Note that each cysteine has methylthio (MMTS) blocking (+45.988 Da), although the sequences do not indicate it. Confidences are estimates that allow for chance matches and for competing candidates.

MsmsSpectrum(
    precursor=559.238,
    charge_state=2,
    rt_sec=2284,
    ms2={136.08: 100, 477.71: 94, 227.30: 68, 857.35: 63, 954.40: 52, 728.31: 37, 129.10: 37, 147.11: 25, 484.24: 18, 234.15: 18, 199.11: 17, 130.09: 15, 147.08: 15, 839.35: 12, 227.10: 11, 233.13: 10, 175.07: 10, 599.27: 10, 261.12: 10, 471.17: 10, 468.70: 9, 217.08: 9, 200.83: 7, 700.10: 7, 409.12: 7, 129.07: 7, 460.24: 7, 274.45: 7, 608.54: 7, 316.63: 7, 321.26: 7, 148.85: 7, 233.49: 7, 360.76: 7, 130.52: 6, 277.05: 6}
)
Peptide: YPEEDSYSK
How sure: almost certain
Could also be: none
Modified residues: none | Chemical formula: C49H68N10O20 | Cleavages seen: 7 of 8 | Measured neutral mass: 1116.461 Da | Order taken from the database: S6-Y7
Fragment matches: y(1) at 147.11; y(2) at 234.15; y(4) at 484.24; y(5) at 599.27; y(6) at 728.31; y(7) at 857.35; y(8) at 954.40; y(8)++ at 477.71; b(2) at 261.12; y(1)-H2O at 129.10; y(1)-NH3 at 130.09; y(7)-H2O at 839.35; y(8)-H2O++ at 468.70; a(2) at 233.13; internal PE-CO at 199.11; internal PE at 227.10; internal PEED at 471.17; immonium Y at 136.08

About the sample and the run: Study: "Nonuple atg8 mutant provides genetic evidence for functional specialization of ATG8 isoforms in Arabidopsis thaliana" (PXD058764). The material is from Arabidopsis thaliana. Experimental condition: strain: Col-0; material: seedlings, 7-day-old; extract: streptavidin pull-down of biotinylated proteins, on-bead trypsin digest. Digestion protease: trypsin. The measurements used Orbitrap Exploris 480 as the mass spectrometer and HCD for fragmentation.